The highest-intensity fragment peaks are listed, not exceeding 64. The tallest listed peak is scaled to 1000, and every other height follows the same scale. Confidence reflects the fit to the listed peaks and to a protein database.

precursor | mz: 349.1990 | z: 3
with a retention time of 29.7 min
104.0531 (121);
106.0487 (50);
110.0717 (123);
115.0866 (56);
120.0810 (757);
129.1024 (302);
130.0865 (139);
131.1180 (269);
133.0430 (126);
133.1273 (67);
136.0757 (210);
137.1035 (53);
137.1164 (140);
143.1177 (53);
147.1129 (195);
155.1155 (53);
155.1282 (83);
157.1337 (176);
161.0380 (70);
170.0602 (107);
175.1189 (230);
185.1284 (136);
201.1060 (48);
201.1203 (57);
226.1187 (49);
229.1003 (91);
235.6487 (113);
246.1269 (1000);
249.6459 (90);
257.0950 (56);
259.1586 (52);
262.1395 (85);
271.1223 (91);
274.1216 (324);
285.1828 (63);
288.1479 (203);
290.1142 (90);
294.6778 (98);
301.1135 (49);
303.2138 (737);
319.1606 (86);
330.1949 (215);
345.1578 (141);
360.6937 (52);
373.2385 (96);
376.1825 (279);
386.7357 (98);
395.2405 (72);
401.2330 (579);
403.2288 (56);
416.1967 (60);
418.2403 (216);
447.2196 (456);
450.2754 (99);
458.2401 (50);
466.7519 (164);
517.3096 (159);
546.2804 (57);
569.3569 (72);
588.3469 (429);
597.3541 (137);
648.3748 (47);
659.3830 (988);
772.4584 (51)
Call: LC[+57.0215]IAAVDKR
Assignment confidence: 0.99
Modified residues: carbamidomethylation on C2; Monoisotopic mass: 1044.5750 Da; Bonds covered: 8 of 8
Matched peaks: imm(C(cam)) (133.04) | internal IA-CO (157.13) | y1 (175.12) | internal IA (185.13) | a2 (246.13) | y4^2 (259.16) | b2 (274.12) | y5^2 (294.68) | y2 (303.21) | y6^2 (330.19) | internal C[+57.0215]IA (345.16) | y7^2 (386.74) | internal C[+57.0215]IAA (416.20) | y3 (418.24) | b4 (458.24) | y8^2 (466.75) | y4 (517.31) | y5 (588.35) | y6 (659.38)

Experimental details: The sample material stems from Homo sapiens. Sample details: extract: whole proteome; method: triplex SILAC (light/medium/heavy), basic reversed-phase fractionation, Q Exactive; silac mix: light DMSO, medium lenalidomide 1 uM, heavy lenalidomide 10 uM; fraction: 02. Protease: trypsin. The technique used to fragment the peptides was HCD.